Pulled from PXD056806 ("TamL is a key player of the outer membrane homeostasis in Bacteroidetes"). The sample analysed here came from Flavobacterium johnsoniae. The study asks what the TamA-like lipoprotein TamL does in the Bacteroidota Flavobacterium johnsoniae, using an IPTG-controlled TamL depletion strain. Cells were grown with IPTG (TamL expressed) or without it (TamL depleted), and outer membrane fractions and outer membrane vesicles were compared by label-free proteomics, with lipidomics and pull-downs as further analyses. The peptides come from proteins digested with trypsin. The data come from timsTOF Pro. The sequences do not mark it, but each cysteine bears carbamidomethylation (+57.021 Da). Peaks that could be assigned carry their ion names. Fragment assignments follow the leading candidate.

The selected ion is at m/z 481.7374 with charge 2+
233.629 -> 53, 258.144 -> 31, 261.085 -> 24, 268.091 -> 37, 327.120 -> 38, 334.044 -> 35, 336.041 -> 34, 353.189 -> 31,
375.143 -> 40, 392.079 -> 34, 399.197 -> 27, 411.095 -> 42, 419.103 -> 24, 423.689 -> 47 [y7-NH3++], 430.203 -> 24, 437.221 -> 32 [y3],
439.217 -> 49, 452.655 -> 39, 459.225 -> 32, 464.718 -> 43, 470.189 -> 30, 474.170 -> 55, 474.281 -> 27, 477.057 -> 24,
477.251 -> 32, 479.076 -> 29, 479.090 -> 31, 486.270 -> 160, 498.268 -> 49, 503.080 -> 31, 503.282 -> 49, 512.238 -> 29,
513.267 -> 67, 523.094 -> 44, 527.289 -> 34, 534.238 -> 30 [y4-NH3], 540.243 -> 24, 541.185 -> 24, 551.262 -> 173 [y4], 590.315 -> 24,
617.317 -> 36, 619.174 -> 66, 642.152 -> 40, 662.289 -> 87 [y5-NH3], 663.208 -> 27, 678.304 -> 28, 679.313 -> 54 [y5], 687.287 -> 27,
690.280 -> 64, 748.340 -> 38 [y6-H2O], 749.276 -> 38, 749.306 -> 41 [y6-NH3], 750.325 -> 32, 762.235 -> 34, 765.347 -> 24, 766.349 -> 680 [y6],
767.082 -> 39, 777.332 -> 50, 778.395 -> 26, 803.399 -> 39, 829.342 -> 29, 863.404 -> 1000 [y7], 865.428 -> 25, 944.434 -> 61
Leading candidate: VPSQNFDR
Reliability: almost certain, 99%
Mods: none; Formula: C41H63N13O14; Monoisotopic mass: 961.4617 Da; Explained intensity: 51%; Bond coverage: 5 of 7; Protein: DUF4349 domain-containing protein (SAMN05444388_108148, A0A1M5RH94); Protein positions: 114-121; Species: Flavobacterium johnsoniae